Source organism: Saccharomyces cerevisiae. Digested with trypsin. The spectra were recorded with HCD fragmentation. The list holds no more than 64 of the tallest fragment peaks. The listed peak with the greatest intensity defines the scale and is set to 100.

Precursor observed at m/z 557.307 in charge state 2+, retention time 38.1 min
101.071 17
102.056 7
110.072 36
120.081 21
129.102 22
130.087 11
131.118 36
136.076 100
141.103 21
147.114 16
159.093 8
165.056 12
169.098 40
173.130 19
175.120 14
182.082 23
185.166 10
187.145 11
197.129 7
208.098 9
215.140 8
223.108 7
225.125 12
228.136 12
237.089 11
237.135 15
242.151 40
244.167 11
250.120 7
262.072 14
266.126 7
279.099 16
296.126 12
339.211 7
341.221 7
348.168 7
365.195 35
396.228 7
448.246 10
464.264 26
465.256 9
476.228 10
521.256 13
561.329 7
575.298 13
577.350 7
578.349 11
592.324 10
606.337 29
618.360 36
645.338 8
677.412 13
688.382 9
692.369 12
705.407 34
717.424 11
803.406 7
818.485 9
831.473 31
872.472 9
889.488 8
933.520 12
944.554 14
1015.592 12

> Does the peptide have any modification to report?
Nope.

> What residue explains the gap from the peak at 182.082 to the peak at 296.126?
That is a gap of 114.044, so it matches asparagine (N) (residue mass 114.043).

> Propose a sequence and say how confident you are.
  LQVQHVINY	firm, 99%

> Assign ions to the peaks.
immonium Y at 136.076; b2 at 242.151; immonium H at 110.072; VQH internal at 365.195; b6 at 705.407; b5 at 606.337; VQHV internal at 464.264; y1 at 182.082; immonium Q at 101.071; y2-NH3 at 279.099; a6 at 677.412; b2-NH3 at 225.125; y2 at 296.126; b6-NH3 at 688.382; b7 at 818.485; y7 at 872.472; y5 at 645.338; b3 at 341.221

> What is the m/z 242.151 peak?
Ion: b2. m/z: 242.151. Corresponds to the first 2 residues (LQ), charge 1+.